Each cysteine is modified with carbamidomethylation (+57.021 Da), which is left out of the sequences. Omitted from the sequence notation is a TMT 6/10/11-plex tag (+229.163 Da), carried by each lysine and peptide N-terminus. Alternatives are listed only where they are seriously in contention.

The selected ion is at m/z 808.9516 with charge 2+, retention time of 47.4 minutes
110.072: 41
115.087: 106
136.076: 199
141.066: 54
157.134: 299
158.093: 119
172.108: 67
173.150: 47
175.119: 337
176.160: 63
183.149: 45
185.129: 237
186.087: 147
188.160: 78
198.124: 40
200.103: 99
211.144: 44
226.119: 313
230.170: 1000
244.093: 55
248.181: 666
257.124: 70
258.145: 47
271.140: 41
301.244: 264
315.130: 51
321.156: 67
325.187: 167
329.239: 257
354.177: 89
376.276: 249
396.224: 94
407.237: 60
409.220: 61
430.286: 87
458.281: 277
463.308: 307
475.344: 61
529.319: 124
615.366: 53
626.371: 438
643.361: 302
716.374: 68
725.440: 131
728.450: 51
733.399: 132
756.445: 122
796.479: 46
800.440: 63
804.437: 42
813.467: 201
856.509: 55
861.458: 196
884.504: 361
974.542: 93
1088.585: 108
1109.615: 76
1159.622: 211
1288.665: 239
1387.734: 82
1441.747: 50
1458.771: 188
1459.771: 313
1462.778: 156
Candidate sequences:
1. VEANIGAPQVAYR - confident
PTMs: only the fixed ones
Formula: C69[13C]4H118N19[15N]O21
Matched intensity: 58%
Bonds covered: 10 of 12
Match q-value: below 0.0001
Protein: Elongation factor G (fusA, Q31PV4)
Organism: Synechococcus elongatus
Neutral mass: 1615.889 Da
Residues the ladder does not order: P8-Q9, A11-Y12
Assignments:
- 136.076: Y immonium
- 158.093: y1-NH3
- 175.119: y1
- 226.119: int GAP
- 230.170: whole tag
- 301.244: a1
- 315.130: int EAN
- 321.156: y2-NH3
- 325.187: int PQV
- 329.239: b1
- 354.177: int GAPQ
- 396.224: int APQV
- 409.220: y3
- 430.286: a2
- 458.281: b2
- 529.319: b3
- 615.366: a4
- 643.361: b4
- 716.374: y6-NH3
- 728.450: a5
- 733.399: y6
- 756.445: b5
- 800.440: parent-NH3(2+)
- 804.437: y7
- 813.467: b6
- 856.509: a7
- 861.458: y8
- 884.504: b7
- 974.542: y9
- 1088.585: y10
- 1109.615: b9
- 1159.622: y11
- 1288.665: y12

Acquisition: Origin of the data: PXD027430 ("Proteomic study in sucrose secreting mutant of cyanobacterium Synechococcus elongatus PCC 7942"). organism=Synechococcus elongatus PCC 7942 = FACHB-805. Sample conditions: strain: PCC 7942. Proteins were proteolysed with trypsin. Acquisition instrument: Q Exactive HF.